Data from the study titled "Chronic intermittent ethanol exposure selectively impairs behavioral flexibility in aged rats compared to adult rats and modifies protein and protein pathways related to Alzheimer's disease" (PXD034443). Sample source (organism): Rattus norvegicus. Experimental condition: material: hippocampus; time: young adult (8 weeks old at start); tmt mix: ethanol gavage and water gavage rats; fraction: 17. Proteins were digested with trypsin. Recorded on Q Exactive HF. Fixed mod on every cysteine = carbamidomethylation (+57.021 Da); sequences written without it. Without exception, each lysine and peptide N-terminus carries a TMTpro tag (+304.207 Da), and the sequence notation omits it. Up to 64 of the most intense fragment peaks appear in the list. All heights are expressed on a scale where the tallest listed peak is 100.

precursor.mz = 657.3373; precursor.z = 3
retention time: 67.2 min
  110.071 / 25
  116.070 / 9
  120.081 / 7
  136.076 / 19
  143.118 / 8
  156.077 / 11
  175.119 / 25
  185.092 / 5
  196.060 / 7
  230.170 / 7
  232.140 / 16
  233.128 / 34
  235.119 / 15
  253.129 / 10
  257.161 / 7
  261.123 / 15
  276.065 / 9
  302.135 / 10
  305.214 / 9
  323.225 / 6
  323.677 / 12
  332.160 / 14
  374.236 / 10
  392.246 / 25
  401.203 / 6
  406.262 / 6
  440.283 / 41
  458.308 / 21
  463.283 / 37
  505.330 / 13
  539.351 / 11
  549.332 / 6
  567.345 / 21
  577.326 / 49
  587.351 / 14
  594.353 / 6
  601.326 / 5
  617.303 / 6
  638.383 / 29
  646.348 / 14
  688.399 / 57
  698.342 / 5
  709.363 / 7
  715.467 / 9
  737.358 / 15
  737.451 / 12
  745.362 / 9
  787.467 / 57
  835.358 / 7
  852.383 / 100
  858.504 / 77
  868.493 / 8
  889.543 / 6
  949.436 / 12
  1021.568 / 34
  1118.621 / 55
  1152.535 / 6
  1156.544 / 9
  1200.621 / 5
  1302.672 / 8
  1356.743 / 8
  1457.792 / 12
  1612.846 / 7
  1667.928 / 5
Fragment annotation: 175.119 (y1 +R); 458.308 (y4 +AIV); 587.351 (y5 +E); 688.399 (y6 +T); 787.467 (y7 +V); 858.504 (y8 +A); 1021.568 (y9 +Y); 1118.621 (y10 +P); 392.246 (b1 +S); 463.283 (b2 +A); 577.326 (b3 +N); 737.358 (b4 +C); 852.383 (b5 +D); 949.436 (b6 +P); 257.161 (y2-17); 745.362 (y13-18(2+)); 835.358 (b5-17); 549.332 (a3); 709.363 (a4); 233.128 (int PY-28); 261.123 (int PY); 276.065 (int CD); 302.135 (int TEA); 332.160 (int PYA); 401.203 (int AVTE); 136.076 (imm. Y); 305.214 (whole tag)
Candidate peptides:
- SANCDPYAVTEAIVR, 0.99
Mods: only the fixed ones; Theoretical neutral mass: 1968.9900 Da; Intensity explained: 65%; Precursor neutral mass: 1968.990 Da; Cleavage: one end was not made by the enzyme; Residues whose order the peaks leave open: A12-V14